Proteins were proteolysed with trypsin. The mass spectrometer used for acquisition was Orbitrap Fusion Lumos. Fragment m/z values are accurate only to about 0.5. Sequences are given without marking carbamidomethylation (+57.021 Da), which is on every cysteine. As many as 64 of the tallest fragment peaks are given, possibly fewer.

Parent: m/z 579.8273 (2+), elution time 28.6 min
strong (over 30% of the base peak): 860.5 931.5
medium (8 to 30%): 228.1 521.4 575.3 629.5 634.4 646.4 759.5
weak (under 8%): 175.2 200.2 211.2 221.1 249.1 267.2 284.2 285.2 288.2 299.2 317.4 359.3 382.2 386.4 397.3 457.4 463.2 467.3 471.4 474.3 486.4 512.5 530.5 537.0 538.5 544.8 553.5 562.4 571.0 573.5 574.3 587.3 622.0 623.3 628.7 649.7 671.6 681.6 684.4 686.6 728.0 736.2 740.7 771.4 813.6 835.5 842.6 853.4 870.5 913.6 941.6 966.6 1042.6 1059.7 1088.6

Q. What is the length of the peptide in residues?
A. Its length is 11 residues.

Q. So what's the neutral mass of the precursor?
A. The m/z less the proton mass (1.00728), all multiplied by 2, is 1157.640 Da.

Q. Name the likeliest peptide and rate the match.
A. VQATLATDIAR
Posterior probability: 0.99

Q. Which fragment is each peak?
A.
  175.2 y1
  200.2 a2
  211.2 b2-NH3
  228.1 b2
  288.2 y5^2+
  299.2 b3
  359.3 y3
  382.2 b4-H2O
  474.3 y4
  521.4 y10-H2O^2+
  575.3 y5
  646.4 y6
  759.5 y7
  842.6 y8-H2O
  860.5 y8
  931.5 y9
  966.6 b10-H2O
  1042.6 y10-NH3
  1059.7 y10

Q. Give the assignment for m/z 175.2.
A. It is y1 at m/z 175.2: the last residue (R), charge 1+.